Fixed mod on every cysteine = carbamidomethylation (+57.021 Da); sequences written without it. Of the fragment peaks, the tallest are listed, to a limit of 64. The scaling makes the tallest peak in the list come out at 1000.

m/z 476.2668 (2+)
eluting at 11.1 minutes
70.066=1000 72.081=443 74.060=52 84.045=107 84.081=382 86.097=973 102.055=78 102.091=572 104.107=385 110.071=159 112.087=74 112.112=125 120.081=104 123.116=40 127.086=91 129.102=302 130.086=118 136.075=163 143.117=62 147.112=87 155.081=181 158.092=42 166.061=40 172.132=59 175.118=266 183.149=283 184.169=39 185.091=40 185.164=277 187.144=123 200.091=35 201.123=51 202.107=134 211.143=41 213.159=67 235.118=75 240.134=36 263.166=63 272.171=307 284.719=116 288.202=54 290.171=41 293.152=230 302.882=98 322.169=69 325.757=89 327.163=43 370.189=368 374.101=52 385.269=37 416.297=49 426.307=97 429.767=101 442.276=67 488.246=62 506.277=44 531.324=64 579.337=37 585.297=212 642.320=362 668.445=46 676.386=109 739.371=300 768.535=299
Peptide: VLPGPSQ(+0.98)PR
Estimated probability: 0.98
Other possibilities: none
Modifications: deamidation on Q7; Elemental formula: C42H70N12O13; Calculated monoisotopic mass: 950.5185 Da; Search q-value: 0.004; Species: Mus musculus; Stretches of unproven order: V1-L2, S6-Q7
Fragment annotation: 175.118 y(1), 272.171 y(2), 488.246 y(4), 585.297 y(5), 293.152 y(5)²⁺, 642.320 y(6), 739.371 y(7), 370.189 y(7)²⁺, 213.159 b(2), 158.092 y(1)-NH3, 185.164 a(2), 127.086 int. PG-CO, 155.081 int. PG, 183.149 int. LP-CO, 185.091 int. PS, 211.143 int. LP, 70.066 imm P, 72.081 imm V, 86.097 imm L/I, 112.087 imm R-NH3

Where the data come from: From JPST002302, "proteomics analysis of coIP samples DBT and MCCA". Organism of origin: Mus musculus. Conditions of this sample: treatment: anti-MCCA antibody pull-down. The protease used was trypsin. Spectra from Q Exactive, fragmentation method HCD.